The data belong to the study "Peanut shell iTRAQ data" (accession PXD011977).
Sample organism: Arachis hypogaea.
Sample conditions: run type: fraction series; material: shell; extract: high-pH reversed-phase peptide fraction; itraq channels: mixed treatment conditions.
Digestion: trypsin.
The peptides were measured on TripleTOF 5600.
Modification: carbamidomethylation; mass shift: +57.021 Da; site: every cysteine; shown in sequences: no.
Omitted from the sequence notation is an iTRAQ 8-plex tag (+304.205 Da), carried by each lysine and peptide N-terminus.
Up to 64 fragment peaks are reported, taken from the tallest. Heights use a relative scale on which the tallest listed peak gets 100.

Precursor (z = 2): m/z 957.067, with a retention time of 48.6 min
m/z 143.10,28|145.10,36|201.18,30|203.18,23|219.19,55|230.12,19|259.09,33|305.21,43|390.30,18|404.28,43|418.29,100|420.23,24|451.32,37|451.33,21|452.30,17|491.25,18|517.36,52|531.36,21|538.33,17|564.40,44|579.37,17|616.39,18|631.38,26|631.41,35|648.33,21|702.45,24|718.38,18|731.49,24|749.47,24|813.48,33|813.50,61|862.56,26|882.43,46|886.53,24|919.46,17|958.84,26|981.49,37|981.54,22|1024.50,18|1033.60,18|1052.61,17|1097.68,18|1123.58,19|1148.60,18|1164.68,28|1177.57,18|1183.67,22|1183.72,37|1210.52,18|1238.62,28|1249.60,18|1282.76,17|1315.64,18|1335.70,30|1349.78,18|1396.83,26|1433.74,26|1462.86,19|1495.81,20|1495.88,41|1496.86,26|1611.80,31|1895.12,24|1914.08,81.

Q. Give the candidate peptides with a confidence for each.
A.
1. IVNVSSFLGQLK 99%

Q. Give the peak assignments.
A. 418.29 -> b1+ | 517.36 -> b2+ | 564.40 -> y2+ | 305.21 -> whole tag | 1495.88 -> y11+ | 451.32 -> y1+ | 1183.72 -> y8+ | 631.41 -> b3+ | 1164.68 -> b8+ | 1396.83 -> y10+ | 862.56 -> y5+ | 886.53 -> b6-H2O+ | 749.47 -> y4+ | 1462.86 -> b11+ | 1033.60 -> b7-H2O+ | 1349.78 -> b10+ | 390.30 -> a1+ | 1282.76 -> y9+

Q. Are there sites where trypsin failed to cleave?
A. No, none.